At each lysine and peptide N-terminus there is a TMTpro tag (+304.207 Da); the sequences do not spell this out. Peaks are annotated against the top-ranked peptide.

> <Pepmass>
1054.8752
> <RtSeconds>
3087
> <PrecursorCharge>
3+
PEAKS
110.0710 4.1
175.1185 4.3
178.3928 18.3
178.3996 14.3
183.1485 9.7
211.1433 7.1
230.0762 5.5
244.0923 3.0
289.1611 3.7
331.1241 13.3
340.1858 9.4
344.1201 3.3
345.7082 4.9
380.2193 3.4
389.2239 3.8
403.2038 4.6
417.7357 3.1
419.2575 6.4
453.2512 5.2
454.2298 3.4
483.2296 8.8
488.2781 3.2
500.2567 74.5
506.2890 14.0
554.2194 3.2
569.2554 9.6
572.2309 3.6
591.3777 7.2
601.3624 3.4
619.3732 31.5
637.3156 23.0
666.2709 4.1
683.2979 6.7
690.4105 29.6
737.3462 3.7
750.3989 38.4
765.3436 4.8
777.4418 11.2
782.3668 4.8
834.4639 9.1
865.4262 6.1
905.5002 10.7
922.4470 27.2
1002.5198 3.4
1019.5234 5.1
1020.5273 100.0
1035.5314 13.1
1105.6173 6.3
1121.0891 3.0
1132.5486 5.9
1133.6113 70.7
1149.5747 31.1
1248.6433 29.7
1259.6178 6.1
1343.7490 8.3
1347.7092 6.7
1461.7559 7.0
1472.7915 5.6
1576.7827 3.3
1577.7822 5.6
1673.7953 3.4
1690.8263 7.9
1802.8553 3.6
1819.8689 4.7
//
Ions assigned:
ion	m/z
y1	175.12
y2	289.16
y3	403.20
y4	500.26
y5	637.32
y6	750.40
y7	865.43
y8	922.45
y9	1035.53
y10	1149.57
y11	1248.64
y12	1347.71
y13	1461.76
y14	1576.78
y15	1690.83
y16	1819.87
b1	419.26
b2	506.29
b3	619.37
b4	690.41
b5	777.44
b6	834.46
b7	905.50
b8	1020.53
b9	1133.61
b11	1343.75
b12	1472.79
y4-NH3	483.23
y10-NH3	1132.55
y15-NH3	1673.80
y16-NH3	1802.86
b2-H2O	488.28
b3-H2O	601.36
b8-H2O	1002.52
a3	591.38
a9	1105.62
internal LP-CO	183.15
internal LP	211.14
internal ND	230.08
internal EN	244.09
internal SGAD	331.12
internal PIE	340.19
internal NDN	344.12
internal PIEN	454.23
internal PIEND	569.26
internal PIENDN	683.30
imm(H)	110.07
y14+i	1577.78
Assignment: NSIASGADLPIENDNVVNLGDLHPNNR
P(correct): 99%
Competing matches: nothing close
Mods: only the fixed ones; Calculated monoisotopic mass: 3161.6026 Da; Error: +0.4 ppm; Explained intensity: 89%; Backbone bonds with an ion: 25 of 26; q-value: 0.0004; From protein: DASH complex subunit DAM1 (DAM1, P53267); Protein's organism: Saccharomyces cerevisiae

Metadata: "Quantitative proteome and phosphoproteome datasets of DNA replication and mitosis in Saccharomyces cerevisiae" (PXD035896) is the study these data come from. In terms of species, the sample is from Saccharomyces cerevisiae. Conditions of this sample: strain: W303; material: cells; genotype: wild type; medium: YEPD (yeast extract, peptone, glucose); method: TMT isobaric labelling. Proteins were subjected to digestion with trypsin. Spectra were acquired by HCD fragmentation.